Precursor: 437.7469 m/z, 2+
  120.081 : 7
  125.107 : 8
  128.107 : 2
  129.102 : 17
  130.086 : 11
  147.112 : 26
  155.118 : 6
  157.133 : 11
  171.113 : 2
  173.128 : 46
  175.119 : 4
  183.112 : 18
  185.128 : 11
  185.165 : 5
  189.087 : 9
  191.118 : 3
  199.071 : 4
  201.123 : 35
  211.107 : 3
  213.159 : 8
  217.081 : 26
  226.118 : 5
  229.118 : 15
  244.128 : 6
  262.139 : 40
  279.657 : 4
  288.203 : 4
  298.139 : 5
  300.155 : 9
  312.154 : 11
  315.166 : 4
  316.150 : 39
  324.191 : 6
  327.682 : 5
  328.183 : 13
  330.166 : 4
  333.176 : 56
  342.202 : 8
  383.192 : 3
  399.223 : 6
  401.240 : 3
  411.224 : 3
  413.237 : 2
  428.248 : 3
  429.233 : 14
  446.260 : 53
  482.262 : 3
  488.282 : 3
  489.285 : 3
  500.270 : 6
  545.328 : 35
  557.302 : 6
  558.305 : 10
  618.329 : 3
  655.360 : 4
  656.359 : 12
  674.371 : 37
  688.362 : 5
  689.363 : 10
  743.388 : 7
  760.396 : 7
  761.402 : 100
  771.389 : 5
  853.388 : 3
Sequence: LSEVLADK
Chance of being right: 99%
Formula: C38H67N9O14; Mass error: -1.7 ppm; Share of listed intensity explained: 83%; Bonds covered: 7 of 7; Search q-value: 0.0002; Source protein: Lipid-A-disaccharide synthase (AXG93_4698s1310, A0A176VHY0); Species: Marchantia polymorpha; Observed mass: 873.479 Da
Assignments: 129.102 -> y(1)-H2O, 130.086 -> y(1)-NH3, 147.112 -> y(1), 157.133 -> internal-LA-CO, 173.128 -> a(2), 183.112 -> b(2)-H2O, 185.128 -> internal-LA, 185.165 -> internal-VL-CO, 189.087 -> internal-SE-CO, 199.071 -> internal-SE-H2O, 201.123 -> b(2), 211.107 -> internal-EV-H2O, 213.159 -> internal-VL, 217.081 -> internal-SE, 229.118 -> internal-EV, 244.128 -> y(2)-H2O, 262.139 -> y(2), 300.155 -> internal-LAD, 312.154 -> b(3)-H2O, 315.166 -> y(3)-H2O, 316.150 -> y(3)-NH3, 324.191 -> internal-EVL-H2O, 330.166 -> b(3), 333.176 -> y(3), 342.202 -> internal-EVL, 399.223 -> internal-VLAD, 401.240 -> a(4), 411.224 -> b(4)-H2O, 413.237 -> internal-EVLA, 428.248 -> y(4)-H2O, 429.233 -> b(4), 446.260 -> y(4), 545.328 -> y(5), 656.359 -> y(6)-H2O, 674.371 -> y(6), 743.388 -> y(7)-H2O, 761.402 -> y(7)

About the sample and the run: Sample source (organism): Marchantia polymorpha. Protease for the digest: trypsin. Recorded with HCD fragmentation (instrument: Orbitrap Exploris 480).